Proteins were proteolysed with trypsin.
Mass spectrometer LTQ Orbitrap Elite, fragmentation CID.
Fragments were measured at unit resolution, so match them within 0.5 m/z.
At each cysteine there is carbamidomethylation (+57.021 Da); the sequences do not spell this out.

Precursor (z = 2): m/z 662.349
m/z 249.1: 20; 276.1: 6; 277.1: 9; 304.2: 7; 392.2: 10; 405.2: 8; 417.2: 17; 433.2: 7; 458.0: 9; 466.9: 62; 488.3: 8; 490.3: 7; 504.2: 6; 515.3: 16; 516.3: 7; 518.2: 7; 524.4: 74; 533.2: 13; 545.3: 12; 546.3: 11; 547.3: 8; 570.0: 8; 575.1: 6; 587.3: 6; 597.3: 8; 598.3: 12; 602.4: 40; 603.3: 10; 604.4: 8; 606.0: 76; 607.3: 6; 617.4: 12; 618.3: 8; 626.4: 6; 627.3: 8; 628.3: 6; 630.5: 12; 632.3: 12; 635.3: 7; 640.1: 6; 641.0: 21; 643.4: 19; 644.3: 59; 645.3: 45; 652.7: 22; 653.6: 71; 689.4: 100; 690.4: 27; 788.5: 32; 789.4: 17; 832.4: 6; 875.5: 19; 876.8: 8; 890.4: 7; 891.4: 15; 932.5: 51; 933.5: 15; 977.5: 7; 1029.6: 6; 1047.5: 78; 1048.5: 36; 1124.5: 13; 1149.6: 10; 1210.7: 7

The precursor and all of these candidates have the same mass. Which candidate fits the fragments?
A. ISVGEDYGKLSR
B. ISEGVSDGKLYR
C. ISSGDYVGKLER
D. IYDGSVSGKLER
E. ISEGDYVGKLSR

IYDGSVSGKLER, option D.

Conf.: firm
Fragment annotation:
689.4,y6
1047.5,y10
606.0,y11²⁺
524.4,y10²⁺
653.6,p-H2O²⁺
466.9,y9²⁺
932.5,y9
602.4,y5
1048.5,y10 isotope
788.5,y7
690.4,y6 isotope
249.1,a2
875.5,y8
417.2,y3
789.4,y7 isotope
515.3,y10-H2O²⁺
933.5,y9 isotope
545.3,y4
617.4,b6-H2O
1149.6,b11
392.2,b3
603.3,y5 isotope
277.1,b2
1210.7,y11
304.2,y2
890.4,b9-NH3
635.3,b6
518.2,b5-H2O
1029.6,y10-H2O